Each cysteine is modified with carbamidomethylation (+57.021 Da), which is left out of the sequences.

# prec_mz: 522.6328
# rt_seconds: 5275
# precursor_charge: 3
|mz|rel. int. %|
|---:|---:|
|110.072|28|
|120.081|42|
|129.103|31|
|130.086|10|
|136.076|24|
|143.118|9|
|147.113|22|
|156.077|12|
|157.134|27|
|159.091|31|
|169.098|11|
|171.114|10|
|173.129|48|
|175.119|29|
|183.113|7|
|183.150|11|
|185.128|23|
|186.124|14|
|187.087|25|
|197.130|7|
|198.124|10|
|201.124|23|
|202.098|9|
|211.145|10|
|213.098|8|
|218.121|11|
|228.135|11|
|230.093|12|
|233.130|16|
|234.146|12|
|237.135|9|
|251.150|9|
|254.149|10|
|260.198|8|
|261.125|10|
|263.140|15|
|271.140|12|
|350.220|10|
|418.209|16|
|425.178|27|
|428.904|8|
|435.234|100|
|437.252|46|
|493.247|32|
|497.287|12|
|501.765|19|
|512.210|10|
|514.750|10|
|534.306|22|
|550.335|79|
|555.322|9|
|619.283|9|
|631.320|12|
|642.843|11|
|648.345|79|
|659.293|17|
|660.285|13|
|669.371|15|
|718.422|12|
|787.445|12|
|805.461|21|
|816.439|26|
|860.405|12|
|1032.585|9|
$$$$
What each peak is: {"Imm-H": 110.07, "Imm-Y": 136.08, "int(PA)": 169.10, "a2": 173.13, "y1": 175.12, "b2-H2O": 183.11, "int(IP-CO)": 183.15, "int(VP)": 197.13, "b2": 201.12, "int(IP)": 211.15, "y3^2": 218.12, "int(IN)": 228.14, "int(PY-CO)": 233.13, "int(VH)": 237.14, "int(HI)": 251.15, "int(PY)": 261.13, "int(IVH)": 350.22, "y3-NH3": 418.21, "y3": 435.23, "b4": 437.25, "y4": 534.31, "b5": 550.34, "y5-NH3": 631.32, "y5": 648.35, "b7": 718.42, "b8-H2O": 787.45, "b8": 805.46, "b10": 1032.59}
Putative IDs: {"SIVHIPASINVPYR": 0.99}
Modified residues: none
Monoisotopic mass: 1564.8726 Da
Mass error: +2.6 ppm
Bond coverage: 9 of 13

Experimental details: Cleavage enzyme: trypsin. The technique used to fragment the peptides was HCD.